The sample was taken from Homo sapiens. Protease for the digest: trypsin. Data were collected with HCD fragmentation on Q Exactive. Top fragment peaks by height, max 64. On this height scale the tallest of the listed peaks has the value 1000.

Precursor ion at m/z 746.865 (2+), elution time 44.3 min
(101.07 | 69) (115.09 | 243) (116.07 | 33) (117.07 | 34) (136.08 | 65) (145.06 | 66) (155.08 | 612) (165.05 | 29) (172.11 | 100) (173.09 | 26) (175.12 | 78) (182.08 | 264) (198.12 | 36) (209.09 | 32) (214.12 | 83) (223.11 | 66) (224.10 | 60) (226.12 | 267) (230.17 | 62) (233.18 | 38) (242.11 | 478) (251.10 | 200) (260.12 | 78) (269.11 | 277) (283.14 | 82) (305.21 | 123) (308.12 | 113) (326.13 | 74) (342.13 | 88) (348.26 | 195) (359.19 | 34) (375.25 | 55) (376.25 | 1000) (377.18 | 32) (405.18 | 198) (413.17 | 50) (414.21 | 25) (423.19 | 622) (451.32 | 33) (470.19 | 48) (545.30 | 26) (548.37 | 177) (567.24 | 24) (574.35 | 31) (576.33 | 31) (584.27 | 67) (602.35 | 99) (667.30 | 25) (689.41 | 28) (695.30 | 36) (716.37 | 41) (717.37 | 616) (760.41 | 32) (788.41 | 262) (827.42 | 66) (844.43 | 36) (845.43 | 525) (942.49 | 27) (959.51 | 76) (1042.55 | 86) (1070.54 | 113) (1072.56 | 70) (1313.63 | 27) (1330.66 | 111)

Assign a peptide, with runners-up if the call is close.
[+304.2071]-APEDAGPQPGSY
ID confidence: 99%
Other possibilities: nothing close

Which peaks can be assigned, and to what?
101.07 -> immonium Q, 117.07 -> internal GS-CO, 136.08 -> immonium Y, 145.06 -> internal GS, 155.08 -> internal GP, 182.08 -> y1, 198.12 -> internal PQ-CO, 224.10 -> internal PGS-H2O, 226.12 -> internal PQ, 242.11 -> internal PGS, 251.10 -> y2-H2O, 269.11 -> y2, 283.14 -> internal GPQ, 305.21 -> whole tag, 308.12 -> y3-H2O, 326.13 -> y3, 342.13 -> internal PED, 348.26 -> a1, 376.25 -> b1, 405.18 -> y4-H2O, 413.17 -> internal PEDA, 423.19 -> y4, 470.19 -> internal PEDAG, 567.24 -> internal PEDAGP, 574.35 -> a3, 602.35 -> b3, 717.37 -> b4, 760.41 -> a5, 788.41 -> b5, 827.42 -> b6-H2O, 845.43 -> b6, 942.49 -> b7, 1042.55 -> a8, 1070.54 -> b8

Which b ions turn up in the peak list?
b1, b3, b4, b5, b6, b7 and b8.

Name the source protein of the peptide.
Heme-binding protein 2 (HEBP2, Q9Y5Z4), residues 27 to 38.

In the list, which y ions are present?
y1, y2, y3 and y4.

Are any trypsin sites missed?
Count: 0.